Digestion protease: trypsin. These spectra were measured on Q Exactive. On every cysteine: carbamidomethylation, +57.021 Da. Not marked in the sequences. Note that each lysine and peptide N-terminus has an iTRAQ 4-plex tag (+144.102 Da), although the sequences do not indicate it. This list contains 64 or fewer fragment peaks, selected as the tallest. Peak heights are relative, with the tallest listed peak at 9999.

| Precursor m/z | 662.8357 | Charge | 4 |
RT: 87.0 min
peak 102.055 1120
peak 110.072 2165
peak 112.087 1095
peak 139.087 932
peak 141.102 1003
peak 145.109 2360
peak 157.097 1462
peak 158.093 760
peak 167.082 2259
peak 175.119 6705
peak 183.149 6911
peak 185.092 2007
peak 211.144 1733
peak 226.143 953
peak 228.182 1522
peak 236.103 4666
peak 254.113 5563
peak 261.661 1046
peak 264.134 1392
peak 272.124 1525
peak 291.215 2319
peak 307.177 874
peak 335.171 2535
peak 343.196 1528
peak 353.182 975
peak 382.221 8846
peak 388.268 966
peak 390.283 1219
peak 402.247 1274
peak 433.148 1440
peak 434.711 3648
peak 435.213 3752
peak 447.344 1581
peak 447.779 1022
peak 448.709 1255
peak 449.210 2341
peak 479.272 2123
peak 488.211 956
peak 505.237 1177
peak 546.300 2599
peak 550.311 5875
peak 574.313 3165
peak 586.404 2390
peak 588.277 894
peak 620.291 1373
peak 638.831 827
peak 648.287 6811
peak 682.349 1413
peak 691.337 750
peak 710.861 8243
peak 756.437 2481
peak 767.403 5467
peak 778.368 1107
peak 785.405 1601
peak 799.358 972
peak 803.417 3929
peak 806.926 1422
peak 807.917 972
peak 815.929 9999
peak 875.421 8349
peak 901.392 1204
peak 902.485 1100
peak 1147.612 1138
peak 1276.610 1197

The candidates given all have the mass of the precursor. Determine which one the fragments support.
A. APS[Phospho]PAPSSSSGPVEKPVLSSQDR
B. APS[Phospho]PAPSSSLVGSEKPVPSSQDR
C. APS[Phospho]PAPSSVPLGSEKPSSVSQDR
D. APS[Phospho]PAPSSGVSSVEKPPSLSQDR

C

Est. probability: 99%
Interpreted peaks:
immonium E	102.055
immonium R-NH3	112.087
tag ion	145.109
PS-CO internal	157.097
y1-NH3	158.093
PS-H2O internal	167.082
y1	175.119
PL-CO internal	183.149
PS internal	185.092
PL internal	211.144
PSS-H2O internal	254.113
PSS internal	272.124
PAPS internal	353.182
b3-H3PO4	382.221
EK internal	402.247
PS[Phospho]PA internal	433.148
b4-H3PO4	479.272
y4-NH3	488.211
y4	505.237
GSEK internal	546.300
b5-H3PO4	550.311
y9²⁺	574.313
a5	620.291
y10²⁺	638.831
b5	648.287
y11²⁺	682.349
y6	691.337
y12²⁺	710.861
PLGSEK internal	756.437
y13²⁺	767.403
y7	778.368
y14-H2O²⁺	806.926
y14²⁺	815.929
y8	875.421
b8-H2O	901.392
y9	1147.612